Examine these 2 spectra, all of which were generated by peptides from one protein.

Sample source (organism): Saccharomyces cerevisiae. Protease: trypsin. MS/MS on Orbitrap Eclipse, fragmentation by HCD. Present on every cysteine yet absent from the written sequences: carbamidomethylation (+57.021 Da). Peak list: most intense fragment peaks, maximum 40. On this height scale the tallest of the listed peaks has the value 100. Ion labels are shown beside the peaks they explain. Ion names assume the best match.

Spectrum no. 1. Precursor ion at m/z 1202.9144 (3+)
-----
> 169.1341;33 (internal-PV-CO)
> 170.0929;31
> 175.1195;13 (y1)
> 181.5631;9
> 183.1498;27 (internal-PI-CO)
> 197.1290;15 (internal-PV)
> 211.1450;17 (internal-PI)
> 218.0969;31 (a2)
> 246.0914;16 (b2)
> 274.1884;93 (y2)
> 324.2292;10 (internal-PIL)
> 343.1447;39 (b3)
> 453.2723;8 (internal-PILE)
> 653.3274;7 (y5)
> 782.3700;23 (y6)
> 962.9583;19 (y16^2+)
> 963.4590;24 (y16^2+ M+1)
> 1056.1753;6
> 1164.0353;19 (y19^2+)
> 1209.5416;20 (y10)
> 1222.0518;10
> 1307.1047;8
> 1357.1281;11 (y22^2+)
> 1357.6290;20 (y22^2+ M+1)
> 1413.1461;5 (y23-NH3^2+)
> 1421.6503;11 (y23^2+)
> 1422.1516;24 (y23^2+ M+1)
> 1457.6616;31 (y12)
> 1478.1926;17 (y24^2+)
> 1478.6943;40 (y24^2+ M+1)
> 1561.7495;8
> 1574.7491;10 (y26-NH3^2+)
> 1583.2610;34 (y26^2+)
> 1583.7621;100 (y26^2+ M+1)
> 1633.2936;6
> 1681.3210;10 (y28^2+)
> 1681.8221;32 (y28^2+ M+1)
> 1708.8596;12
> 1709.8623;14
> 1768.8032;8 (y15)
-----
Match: NMPVPILETK[Acetyl]DTWDRPVDFTPTNDETYDVR (99%)

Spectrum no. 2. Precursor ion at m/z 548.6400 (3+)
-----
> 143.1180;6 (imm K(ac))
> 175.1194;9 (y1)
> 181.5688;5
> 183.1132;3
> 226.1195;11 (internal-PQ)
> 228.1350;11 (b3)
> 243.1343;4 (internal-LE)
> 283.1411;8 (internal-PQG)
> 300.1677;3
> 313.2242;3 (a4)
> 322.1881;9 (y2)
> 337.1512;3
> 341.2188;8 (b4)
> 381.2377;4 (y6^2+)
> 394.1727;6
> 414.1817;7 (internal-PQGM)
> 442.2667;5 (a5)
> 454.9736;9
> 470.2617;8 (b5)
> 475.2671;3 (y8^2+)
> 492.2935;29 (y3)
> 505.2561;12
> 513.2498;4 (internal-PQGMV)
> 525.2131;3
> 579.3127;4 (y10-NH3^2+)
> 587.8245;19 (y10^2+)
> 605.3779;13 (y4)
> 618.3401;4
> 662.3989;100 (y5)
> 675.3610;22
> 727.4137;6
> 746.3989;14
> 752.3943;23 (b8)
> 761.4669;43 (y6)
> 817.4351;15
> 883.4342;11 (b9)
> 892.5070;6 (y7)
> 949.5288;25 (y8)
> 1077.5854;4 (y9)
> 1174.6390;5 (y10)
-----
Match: AGVLEPQGMVGIK[Acetyl]FR (99%)

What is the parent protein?
Acetyl-CoA carboxylase (ACC1, Q00955).